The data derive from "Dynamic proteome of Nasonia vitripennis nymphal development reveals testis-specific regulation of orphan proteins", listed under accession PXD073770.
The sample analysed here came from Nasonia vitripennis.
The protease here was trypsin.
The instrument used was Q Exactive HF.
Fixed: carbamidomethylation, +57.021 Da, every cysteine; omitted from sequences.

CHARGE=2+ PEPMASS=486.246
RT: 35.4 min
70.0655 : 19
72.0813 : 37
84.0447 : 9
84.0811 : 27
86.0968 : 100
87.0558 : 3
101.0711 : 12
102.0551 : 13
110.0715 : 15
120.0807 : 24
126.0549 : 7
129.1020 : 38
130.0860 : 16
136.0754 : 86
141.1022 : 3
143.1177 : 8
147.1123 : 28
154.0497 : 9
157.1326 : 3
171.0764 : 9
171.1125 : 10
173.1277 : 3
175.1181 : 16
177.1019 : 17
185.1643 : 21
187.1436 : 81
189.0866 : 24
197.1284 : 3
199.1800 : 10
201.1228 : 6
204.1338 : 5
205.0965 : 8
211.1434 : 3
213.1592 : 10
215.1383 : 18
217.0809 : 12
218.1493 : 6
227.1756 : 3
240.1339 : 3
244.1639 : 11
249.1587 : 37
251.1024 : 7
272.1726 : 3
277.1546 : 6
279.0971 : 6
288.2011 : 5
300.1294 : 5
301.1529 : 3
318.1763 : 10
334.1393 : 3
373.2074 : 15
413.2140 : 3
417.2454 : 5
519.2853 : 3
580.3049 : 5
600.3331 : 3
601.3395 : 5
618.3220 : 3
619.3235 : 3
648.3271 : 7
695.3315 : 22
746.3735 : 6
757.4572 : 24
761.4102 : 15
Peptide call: YLDYVNGK, probability 0.99
Elemental formula: C45H66N10O14; Calculated mass: 970.4760 Da; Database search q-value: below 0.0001; Protein match: Lysophospholipid acyltransferase 5 (A0A7M7G6K0); Position in protein: 191-198; Species: Nasonia vitripennis
Annotation: 147.1123 [y1]; 204.1338 [y2]; 318.1763 [y3]; 417.2454 [y4]; 580.3049 [y5]; 695.3315 [y6]; 277.1546 [b2]; 129.1020 [y1-H2O]; 130.0860 [y1-NH3]; 301.1529 [y3-NH3]; 249.1587 [a2]; 72.0813 [immonium V]; 84.0811 [immonium K-NH3]; 86.0968 [immonium L/I]; 87.0558 [immonium N]; 136.0754 [immonium Y]